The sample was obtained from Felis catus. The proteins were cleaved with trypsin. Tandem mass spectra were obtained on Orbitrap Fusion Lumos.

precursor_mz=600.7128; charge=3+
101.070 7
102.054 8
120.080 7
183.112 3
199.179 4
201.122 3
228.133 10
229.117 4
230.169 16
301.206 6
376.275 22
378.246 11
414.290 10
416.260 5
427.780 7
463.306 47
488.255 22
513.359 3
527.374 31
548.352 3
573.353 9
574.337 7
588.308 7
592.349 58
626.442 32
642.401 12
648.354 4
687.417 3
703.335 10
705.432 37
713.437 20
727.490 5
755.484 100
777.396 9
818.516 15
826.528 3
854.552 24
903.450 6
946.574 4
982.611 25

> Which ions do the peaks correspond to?
101.070 Q immonium, 102.054 E immonium, 201.122 internal VE-CO, 228.133 internal VQ, 229.117 internal VE, 230.169 intact tag, 301.206 b1, 376.275 y1, 414.290 b2, 463.306 y2, 527.374 b3, 574.337 y3-H2O, 592.349 y3, 626.442 b4, 687.417 y4-H2O, 705.432 y4, 727.490 a5, 755.484 b5, 818.516 y5, 854.552 b6, 946.574 y6, 982.611 b7

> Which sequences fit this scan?
[TMT6plex]-ALLVEVQLLESK[TMT6plex]
Certainty: 0.99
Other candidates: none